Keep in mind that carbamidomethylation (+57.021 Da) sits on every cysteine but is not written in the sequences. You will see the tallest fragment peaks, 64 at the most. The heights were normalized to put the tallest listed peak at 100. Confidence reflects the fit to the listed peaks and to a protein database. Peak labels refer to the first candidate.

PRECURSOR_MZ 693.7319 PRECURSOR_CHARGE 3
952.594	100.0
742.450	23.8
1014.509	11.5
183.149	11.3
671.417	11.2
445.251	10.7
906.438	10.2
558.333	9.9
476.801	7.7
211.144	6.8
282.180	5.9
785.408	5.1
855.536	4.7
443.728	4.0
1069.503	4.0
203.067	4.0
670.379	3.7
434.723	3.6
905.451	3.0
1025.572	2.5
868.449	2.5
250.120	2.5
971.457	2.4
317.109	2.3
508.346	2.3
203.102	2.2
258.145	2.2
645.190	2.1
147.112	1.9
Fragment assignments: 445.25 y4; 558.33 y5 +L; 671.42 y6 +I; 742.45 y7 +A; 855.54 y8 +L; 952.59 y9 +P; 476.80 y9++; 203.10 b2 +TT; 670.38 b6; 785.41 b7 +D; 443.73 b8++ +T; 1014.51 b9 +Q; 868.45 b8-H2O; 434.72 b8-H2O++; 183.15 internal-PI-CO; 211.14 internal-PI; 258.15 internal-KE; 282.18 internal-PLA; 508.35 internal-PLAIL
Assignment: TTKEPIDTQIPLAILVNGR - almost certain, 99%
Chemical formula: C92H159N25O29 | Calculated monoisotopic mass: 2078.1736 Da | Precursor mass error: +0.2 ppm | Explained intensity: 87% | Bond coverage: 11 of 18 | Stretches of unproven order: K3-I6, V16-R19

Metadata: The sample was obtained from Flavobacterium johnsoniae. The sample: strain: CJ1827 (streptomycin-resistant derivative of ATCC 17061); material: cell lysate; medium: Casitone Yeast Extract (CYE); extract: anti-GFP co-immunoprecipitation after DSSO cross-linking. Proteolysis: trypsin. The peptides were measured on Q Exactive Plus. The software merged each recognised isotope cluster into one peak at charge 1.